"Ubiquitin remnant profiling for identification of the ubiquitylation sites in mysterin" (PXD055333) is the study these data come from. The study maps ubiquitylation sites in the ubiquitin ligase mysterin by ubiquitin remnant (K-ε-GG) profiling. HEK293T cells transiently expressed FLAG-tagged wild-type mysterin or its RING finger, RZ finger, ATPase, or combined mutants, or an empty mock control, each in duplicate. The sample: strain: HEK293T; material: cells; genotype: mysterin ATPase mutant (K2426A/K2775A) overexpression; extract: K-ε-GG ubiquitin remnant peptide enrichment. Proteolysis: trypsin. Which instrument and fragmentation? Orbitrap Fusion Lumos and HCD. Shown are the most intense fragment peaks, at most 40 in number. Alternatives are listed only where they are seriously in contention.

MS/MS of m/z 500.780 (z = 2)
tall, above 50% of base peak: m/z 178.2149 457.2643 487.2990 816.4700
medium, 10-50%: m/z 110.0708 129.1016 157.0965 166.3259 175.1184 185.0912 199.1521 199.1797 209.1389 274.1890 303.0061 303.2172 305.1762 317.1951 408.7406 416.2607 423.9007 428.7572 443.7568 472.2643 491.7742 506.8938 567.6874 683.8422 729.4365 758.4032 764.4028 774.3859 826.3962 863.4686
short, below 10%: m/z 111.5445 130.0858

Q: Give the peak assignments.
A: y1 +R = 175.1184; y3 +AA = 317.1951; y4 +V = 416.2607; y5 +A = 487.2990; y6 +K(gg) = 729.4365; y7 +S = 816.4700; y7^2+ = 408.7406; y8^2+ +P = 457.2643; b2 +SP = 185.0912; a2 = 157.0965; precursor-H2O^2+ = 491.7742

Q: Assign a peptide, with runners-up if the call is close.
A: SPSK(gg)AVAAR
Confidence in the match: firm

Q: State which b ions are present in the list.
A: b2.

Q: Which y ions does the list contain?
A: y1, y3, y4, y5, y6, y7 and y8.

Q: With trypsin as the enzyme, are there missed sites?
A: None were missed.